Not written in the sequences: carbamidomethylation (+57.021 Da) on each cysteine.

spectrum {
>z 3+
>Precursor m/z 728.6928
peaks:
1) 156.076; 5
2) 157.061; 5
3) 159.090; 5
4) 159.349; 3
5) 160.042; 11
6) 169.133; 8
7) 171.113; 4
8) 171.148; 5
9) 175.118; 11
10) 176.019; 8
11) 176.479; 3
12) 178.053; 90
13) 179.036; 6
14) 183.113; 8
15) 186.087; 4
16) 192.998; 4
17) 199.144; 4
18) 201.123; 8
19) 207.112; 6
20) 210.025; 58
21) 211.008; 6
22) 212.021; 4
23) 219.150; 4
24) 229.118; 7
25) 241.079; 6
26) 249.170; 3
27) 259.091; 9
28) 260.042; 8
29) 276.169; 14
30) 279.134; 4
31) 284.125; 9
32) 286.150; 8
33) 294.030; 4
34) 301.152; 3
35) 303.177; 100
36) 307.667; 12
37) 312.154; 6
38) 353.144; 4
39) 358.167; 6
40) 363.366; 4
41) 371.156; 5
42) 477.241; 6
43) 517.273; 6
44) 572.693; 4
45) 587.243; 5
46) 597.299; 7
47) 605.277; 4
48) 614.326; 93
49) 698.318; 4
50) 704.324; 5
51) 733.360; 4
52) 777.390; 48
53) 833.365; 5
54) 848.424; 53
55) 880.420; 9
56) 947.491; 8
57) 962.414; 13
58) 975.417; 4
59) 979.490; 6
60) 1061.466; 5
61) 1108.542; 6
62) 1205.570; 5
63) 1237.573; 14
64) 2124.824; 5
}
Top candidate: FKPGESSFVEEVAYPVDQR
Match probability: 99%
Competing matches: none
PTMs: none; Calculated monoisotopic mass: 2183.0535 Da; Share of listed intensity explained: 57%; Cleavages seen: 12 of 18; Protein match: A-kinase anchor protein 3 (Akap3, O88987); Precursor neutral mass: 2183.057 Da
Annotated peaks: 303.177 [y2], 614.326 [y5], 848.424 [y7], 777.390 [y6], 1237.573 [b11], 276.169 [b2], 307.667 [y5++], 175.118 [y1], 880.420 [b8], 284.125 [internal PGE], 259.091 [internal EE], 947.491 [y8], 201.123 [internal VE-CO], 286.150 [y2-NH3], 597.299 [y5-NH3], 229.118 [internal VE], 517.273 [y4], 312.154 [internal PVD], 207.112 [b4-NH3++], 1108.542 [b10], 979.490 [b9], 371.156 [internal PGES], 1205.570 [y10], 171.113 [internal VA], 733.360 [b7]

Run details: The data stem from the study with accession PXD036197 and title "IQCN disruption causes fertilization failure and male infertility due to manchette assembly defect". Organism(s): Mus musculus. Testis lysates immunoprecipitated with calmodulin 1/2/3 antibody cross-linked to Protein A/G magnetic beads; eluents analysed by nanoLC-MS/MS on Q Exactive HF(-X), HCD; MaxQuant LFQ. Recorded for this sample: strain: C57BL/6J; material: testis; time: 8 weeks of age; extract: calmodulin immunoprecipitation eluate. Proteins were digested with trypsin. MS used: Q Exactive HF. Multiply charged fragments may be listed at their singly charged m/z, since the data were charge-deconvoluted.